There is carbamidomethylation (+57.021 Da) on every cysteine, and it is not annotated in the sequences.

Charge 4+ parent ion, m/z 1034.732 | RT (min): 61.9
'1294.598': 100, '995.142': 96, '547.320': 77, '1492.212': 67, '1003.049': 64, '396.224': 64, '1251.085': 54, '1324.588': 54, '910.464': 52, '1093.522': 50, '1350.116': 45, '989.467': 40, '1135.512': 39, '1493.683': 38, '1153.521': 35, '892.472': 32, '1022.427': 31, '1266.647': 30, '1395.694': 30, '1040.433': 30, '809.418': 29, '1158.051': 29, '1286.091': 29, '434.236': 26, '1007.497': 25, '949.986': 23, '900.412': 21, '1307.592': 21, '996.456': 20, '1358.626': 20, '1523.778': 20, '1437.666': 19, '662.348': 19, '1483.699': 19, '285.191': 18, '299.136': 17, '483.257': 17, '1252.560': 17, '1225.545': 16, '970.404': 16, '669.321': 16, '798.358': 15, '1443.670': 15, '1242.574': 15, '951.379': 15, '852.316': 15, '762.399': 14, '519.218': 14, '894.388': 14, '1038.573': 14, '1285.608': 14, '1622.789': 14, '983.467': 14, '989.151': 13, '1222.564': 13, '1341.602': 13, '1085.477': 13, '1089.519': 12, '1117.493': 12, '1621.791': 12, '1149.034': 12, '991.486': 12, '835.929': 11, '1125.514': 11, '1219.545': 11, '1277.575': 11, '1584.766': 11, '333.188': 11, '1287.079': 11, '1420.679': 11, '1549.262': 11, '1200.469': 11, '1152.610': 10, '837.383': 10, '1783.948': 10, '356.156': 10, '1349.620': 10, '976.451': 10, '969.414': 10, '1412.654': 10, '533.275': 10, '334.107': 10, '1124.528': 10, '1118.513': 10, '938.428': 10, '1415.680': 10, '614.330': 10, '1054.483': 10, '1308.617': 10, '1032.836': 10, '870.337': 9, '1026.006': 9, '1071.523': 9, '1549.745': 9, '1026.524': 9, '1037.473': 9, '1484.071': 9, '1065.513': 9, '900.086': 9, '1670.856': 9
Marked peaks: 333.188 (y3 +TGR), 434.236 (y4 +T), 547.320 (y5 +I), 662.348 (y6 +D), 809.418 (y7 +F), 910.464 (y8 +T), 1038.573 (y9 +K), 1152.610 (y10 +N), 1266.647 (y11 +N), 1395.694 (y12 +E), 1523.778 (y13 +K), 762.399 (y13 2+), 1670.856 (y14 +F), 835.929 (y14 2+), 1783.948 (y15 +L), 892.472 (y15 2+), 949.986 (y16 2+ +D), 1007.497 (y17 2+ +D), 1093.522 (y19 2+ +GD), 1158.051 (y20 2+ +E), 1222.564 (y21 2+ +E), 1251.085 (y22 2+ +G), 1294.598 (y23 2+ +S), 1358.626 (y24 2+ +Q), 1443.670 (y26 2+ +GL), 1492.212 (y27 2+ +P), 995.142 (y27 3+), 1032.836 (y28 3+ +L), 1089.519 (y30 3+ +VA), 870.337 (b9), 969.414 (b10 +V), 1040.433 (b11 +A), 1153.521 (b12 +L), 1307.592 (b14 +PG), 1420.679 (b15 +L), 1149.034 (y20-H2O 2+), 1242.574 (y22-NH3 2+), 1285.608 (y23-H2O 2+), 1286.091 (y23-NH3 2+), 1349.620 (y24-H2O 2+), 1350.116 (y24-NH3 2+), 1483.699 (y27-NH3 2+), 299.136 (b4-H2O), 356.156 (b5-H2O), 519.218 (b6-H2O), 852.316 (b9-H2O), 951.379 (b10-H2O), 1022.427 (b11-H2O), 1135.512 (b12-H2O), 334.107 (int. DM[Oxidation]A), 396.224 (int. PGLQ), 483.257 (int. PGLQS)
Candidates, best first:
1. GGTTGYDM[Oxidation]AVALPGLQSGEEGDDDLFKENNKTFDITTGR, 99%
Mods: oxidation on M8; Calculated mass: 4134.8964 Da; Matched intensity: 66%; Measured neutral mass: 4134.899 Da; Order not fixed by the main ion series: G1-A9, G21-D22, T37-R39

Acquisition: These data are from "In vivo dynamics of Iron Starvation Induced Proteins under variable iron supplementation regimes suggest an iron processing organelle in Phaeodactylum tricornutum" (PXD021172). The material is from Phaeodactylum tricornutum. The proteins underwent trypsin digestion. Measured on Q Exactive Plus.